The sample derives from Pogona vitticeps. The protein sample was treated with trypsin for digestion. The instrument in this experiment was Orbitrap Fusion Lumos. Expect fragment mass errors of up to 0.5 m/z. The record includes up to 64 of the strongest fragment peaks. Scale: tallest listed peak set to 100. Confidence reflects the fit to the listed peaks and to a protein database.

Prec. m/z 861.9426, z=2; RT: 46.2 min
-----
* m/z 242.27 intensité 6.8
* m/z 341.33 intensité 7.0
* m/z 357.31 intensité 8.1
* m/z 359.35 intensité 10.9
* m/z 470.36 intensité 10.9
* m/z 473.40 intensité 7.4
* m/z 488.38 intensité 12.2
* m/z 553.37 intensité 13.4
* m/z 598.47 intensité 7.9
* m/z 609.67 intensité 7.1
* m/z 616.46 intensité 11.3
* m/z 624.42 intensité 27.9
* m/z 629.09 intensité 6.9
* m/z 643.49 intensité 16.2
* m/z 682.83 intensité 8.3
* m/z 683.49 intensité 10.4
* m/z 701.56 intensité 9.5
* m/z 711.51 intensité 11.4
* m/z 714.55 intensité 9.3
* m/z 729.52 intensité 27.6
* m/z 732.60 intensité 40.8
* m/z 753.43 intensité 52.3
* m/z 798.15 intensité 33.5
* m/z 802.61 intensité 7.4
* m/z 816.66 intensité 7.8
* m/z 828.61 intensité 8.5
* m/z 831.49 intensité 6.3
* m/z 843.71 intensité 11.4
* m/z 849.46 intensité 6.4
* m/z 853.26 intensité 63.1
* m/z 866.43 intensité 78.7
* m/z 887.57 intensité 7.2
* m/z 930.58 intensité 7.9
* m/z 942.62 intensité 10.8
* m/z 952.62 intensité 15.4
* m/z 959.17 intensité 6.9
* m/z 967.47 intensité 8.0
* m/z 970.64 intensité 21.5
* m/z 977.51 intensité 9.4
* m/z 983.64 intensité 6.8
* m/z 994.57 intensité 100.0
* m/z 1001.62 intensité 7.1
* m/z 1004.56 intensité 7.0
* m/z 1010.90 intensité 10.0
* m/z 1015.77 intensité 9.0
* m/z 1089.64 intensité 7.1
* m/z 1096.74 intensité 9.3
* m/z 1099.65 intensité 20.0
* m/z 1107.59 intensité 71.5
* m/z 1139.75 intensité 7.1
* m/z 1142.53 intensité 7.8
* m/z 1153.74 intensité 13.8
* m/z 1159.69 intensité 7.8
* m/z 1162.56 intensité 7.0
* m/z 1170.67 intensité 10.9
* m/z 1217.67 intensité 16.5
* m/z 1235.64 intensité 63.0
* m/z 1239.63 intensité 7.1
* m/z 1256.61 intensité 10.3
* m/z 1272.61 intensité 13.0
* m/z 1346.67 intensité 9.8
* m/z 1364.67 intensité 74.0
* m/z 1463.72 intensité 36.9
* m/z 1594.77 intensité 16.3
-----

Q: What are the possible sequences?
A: KMVEQLKIEASMC[Carbamidomethyl]R, 0.99

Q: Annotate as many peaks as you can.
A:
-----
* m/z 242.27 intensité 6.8 b2-H2O
* m/z 341.33 intensité 7.0 b3-H2O
* m/z 357.31 intensité 8.1 ?
* m/z 359.35 intensité 10.9 b3
* m/z 470.36 intensité 10.9 b4-H2O
* m/z 473.40 intensité 7.4 ?
* m/z 488.38 intensité 12.2 b4
* m/z 553.37 intensité 13.4 y4
* m/z 598.47 intensité 7.9 b5-H2O
* m/z 609.67 intensité 7.1 ?
* m/z 616.46 intensité 11.3 b5
* m/z 624.42 intensité 27.9 y5
* m/z 629.09 intensité 6.9 ?
* m/z 643.49 intensité 16.2 ?
* m/z 682.83 intensité 8.3 y11++
* m/z 683.49 intensité 10.4 ?
* m/z 701.56 intensité 9.5 a6
* m/z 711.51 intensité 11.4 b6-H2O
* m/z 714.55 intensité 9.3 ?
* m/z 729.52 intensité 27.6 b6
* m/z 732.60 intensité 40.8 y12++
* m/z 753.43 intensité 52.3 y6
* m/z 798.15 intensité 33.5 y13++
* m/z 802.61 intensité 7.4 ?
* m/z 816.66 intensité 7.8 ?
* m/z 828.61 intensité 8.5 ?
* m/z 831.49 intensité 6.3 ?
* m/z 843.71 intensité 11.4 ?
* m/z 849.46 intensité 6.4 y7-NH3
* m/z 853.26 intensité 63.1 parent-H2O++
* m/z 866.43 intensité 78.7 y7
* m/z 887.57 intensité 7.2 ?
* m/z 930.58 intensité 7.9 ?
* m/z 942.62 intensité 10.8 a8
* m/z 952.62 intensité 15.4 b8-H2O
* m/z 959.17 intensité 6.9 ?
* m/z 967.47 intensité 8.0 ?
* m/z 970.64 intensité 21.5 b8
* m/z 977.51 intensité 9.4 y8-NH3
* m/z 983.64 intensité 6.8 ?
* m/z 994.57 intensité 100.0 y8
* m/z 1001.62 intensité 7.1 ?
* m/z 1004.56 intensité 7.0 ?
* m/z 1010.90 intensité 10.0 ?
* m/z 1015.77 intensité 9.0 ?
* m/z 1089.64 intensité 7.1 y9-H2O
* m/z 1096.74 intensité 9.3 ?
* m/z 1099.65 intensité 20.0 b9
* m/z 1107.59 intensité 71.5 y9
* m/z 1139.75 intensité 7.1 ?
* m/z 1142.53 intensité 7.8 ?
* m/z 1153.74 intensité 13.8 b10-NH3
* m/z 1159.69 intensité 7.8 ?
* m/z 1162.56 intensité 7.0 ?
* m/z 1170.67 intensité 10.9 b10
* m/z 1217.67 intensité 16.5 y10-H2O
* m/z 1235.64 intensité 63.0 y10
* m/z 1239.63 intensité 7.1 b11-H2O
* m/z 1256.61 intensité 10.3 ?
* m/z 1272.61 intensité 13.0 ?
* m/z 1346.67 intensité 9.8 y11-H2O
* m/z 1364.67 intensité 74.0 y11
* m/z 1463.72 intensité 36.9 y12
* m/z 1594.77 intensité 16.3 y13
-----